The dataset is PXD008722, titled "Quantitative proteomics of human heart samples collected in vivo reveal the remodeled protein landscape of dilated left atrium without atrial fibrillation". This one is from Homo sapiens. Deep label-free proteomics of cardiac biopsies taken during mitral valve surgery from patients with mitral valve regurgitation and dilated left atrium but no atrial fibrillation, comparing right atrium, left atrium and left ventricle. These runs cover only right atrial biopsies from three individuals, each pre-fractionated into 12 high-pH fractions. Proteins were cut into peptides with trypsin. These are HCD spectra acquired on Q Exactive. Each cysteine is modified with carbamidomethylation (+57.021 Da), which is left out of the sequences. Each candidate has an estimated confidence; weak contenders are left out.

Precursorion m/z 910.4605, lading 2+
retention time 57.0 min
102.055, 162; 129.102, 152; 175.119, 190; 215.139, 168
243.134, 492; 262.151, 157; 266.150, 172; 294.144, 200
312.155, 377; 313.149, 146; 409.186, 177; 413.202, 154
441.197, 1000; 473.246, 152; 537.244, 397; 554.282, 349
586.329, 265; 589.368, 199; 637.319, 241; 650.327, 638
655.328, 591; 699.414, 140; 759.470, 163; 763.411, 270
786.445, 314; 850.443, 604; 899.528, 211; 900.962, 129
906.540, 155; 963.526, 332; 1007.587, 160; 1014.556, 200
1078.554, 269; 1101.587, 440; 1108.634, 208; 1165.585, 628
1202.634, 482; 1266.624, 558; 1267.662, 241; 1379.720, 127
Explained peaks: 175.119 [y1 +R]; 262.151 [y2 +S]; 409.186 [y3 +M[+15.9949]]; 537.244 [y4 +Q]; 650.327 [y5 +L]; 763.411 [y6 +I]; 850.443 [y7 +S]; 963.526 [y8 +L]; 1078.554 [y9 +D]; 1165.585 [y10 +S]; 1266.624 [y11 +T]; 1379.720 [y12 +L]; 312.155 [b3 +[-17.0265]-QSL]; 441.197 [b4 +E]; 554.282 [b5 +L]; 655.328 [b6 +T]; 473.246 [y4-CH4SO]; 586.329 [y5-CH4SO]; 699.414 [y6-CH4SO]; 786.445 [y7-CH4SO]; 899.528 [y8-CH4SO]; 1014.556 [y9-CH4SO]; 1101.587 [y10-CH4SO]; 1202.634 [y11-CH4SO]; 294.144 [b3-H2O]; 637.319 [b6-H2O]; 413.202 [a4]; 215.139 [internal LT]; 243.134 [internal LE]; 102.055 [imm. E]
Putative IDs:
* [-17.0265]-QSLELTSDLSILQM[+15.9949]SR: 0.99
PTMs: cyclisation to pyroglutamate on the N-terminus and oxidation on M14
Chemical formula: C76H130N20O29S
Precursor error: +1.7 ppm
Share of listed intensity explained: 86%
Bond coverage: 13 of 15
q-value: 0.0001
Protein: Sarcolemmal membrane-associated protein (SLMAP, Q14BN4)
Precursor neutral mass: 1818.906 Da
Residues the ladder does not order: Q1-L3